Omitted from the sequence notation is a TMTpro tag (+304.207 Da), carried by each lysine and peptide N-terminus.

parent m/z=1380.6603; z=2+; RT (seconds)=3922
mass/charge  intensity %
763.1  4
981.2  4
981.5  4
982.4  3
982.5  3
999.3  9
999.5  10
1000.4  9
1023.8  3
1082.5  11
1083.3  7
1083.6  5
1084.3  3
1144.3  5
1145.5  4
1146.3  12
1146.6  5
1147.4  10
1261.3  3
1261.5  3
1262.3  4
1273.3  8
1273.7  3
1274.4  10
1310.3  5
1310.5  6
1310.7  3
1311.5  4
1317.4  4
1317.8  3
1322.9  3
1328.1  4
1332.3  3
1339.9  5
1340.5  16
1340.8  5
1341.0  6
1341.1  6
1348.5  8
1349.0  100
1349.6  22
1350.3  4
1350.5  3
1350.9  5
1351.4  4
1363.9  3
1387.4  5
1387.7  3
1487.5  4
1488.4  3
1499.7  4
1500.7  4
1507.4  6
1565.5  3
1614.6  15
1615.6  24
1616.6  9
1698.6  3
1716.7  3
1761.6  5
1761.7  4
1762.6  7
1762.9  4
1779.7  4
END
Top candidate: DQQSAFYEILN[Deamidated]M[Oxidation]PNLNEEQR
Confidence: 75%
Alternatives: other [25%]
Fragment ions: b11 1614.6, y9 1146.3, y8 999.3, b8 1273.3, y14-NH3 1762.6, b7 1144.3, b7 M+1 1145.5, b10 1499.7, y12 1487.5, y14 1779.7, b10 M+1 1500.7, b4 763.1, y10 1261.3, y12 M+1 1488.4

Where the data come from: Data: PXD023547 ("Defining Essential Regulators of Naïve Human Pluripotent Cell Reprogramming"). The specimen is from Homo sapiens. The peptides come from proteins digested with trypsin. The peptide ions were fragmented by CID; the mass spectrometer was Orbitrap Fusion Lumos. Expect fragment mass errors of up to 0.5 m/z.